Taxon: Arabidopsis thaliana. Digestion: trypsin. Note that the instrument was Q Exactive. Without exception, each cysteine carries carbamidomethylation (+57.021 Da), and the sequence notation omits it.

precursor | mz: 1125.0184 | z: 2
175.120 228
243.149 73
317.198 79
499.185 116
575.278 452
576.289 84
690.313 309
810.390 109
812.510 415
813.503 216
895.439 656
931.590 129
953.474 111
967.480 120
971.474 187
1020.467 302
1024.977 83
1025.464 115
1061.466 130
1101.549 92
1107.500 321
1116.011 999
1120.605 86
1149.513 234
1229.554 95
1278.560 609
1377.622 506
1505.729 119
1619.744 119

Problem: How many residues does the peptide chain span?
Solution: It has 21 residues.

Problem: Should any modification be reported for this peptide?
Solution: Nope.

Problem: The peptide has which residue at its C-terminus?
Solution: Arginine, symbol R.

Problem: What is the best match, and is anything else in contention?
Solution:
* EAGSDGINKVEESKDDEEAAR: secure

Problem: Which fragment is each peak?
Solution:
175.120 y1
317.198 y3
575.278 y5
690.313 y6
1020.467 y9
1149.513 y10
1278.560 y11
1377.622 y12
1505.729 y13
1619.744 y14
810.390 y14 2+
895.439 y16 2+
1024.977 y19 2+
971.474 b10
1229.554 b12
499.185 b6-H2O
953.474 b10-H2O
1116.011 prec-H2O 2+
243.149 internal NK

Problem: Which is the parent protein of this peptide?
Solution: TSA1-like protein (NAI2, Q9LSB4), residues 127 to 147 (not unique: other genes encoding it, 2).

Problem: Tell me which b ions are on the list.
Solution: b10 and b12.